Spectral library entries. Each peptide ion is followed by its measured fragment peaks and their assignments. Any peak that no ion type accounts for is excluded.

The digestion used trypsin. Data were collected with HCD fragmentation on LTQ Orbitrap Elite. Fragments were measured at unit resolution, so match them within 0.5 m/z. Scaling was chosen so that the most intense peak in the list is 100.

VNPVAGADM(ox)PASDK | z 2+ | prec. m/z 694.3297
{197.1, 53} = b2-NH3
{214.1, 45} = b2
{311.2, 20} = b3
{349.2, 11} = y3
{464.3, 12} = b5-NH3
{517.3, 28} = y5
{518.4, 12} = y5 iso1
{588.1, 100} = y12(2+)
{664.3, 9} = y6
{779.4, 17} = y7
{780.4, 9} = y7 iso1
{843.4, 29} = a9
{850.5, 10} = y8
{907.5, 52} = y9
{908.4, 20} = y9 iso1
{978.5, 87} = y10
{979.5, 37} = y10 iso1
{1077.6, 16} = y11
{1078.6, 9} = y11 iso1
{1174.6, 25} = y12
{1175.7, 10} = y12 iso1
Confidence: 99%

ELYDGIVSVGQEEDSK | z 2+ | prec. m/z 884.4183
{215.1, 68} = a2
{234.1, 37} = y2
{243.1, 42} = b2
{406.2, 29} = b3
{460.2, 25} = y4-H2O
{560.2, 32} = b5-H2O
{607.3, 49} = y5
{792.5, 100} = y7
{793.4, 29} = y7 iso1
{891.4, 42} = y8
{892.4, 22} = y8 iso1
{978.5, 98} = y9
{979.4, 44} = y9 iso1
{1077.5, 98} = y10
{1078.5, 60} = y10 iso1
{1247.7, 37} = y12
{1362.7, 38} = y13
{1363.7, 25} = y13 iso1
Confidence: 99%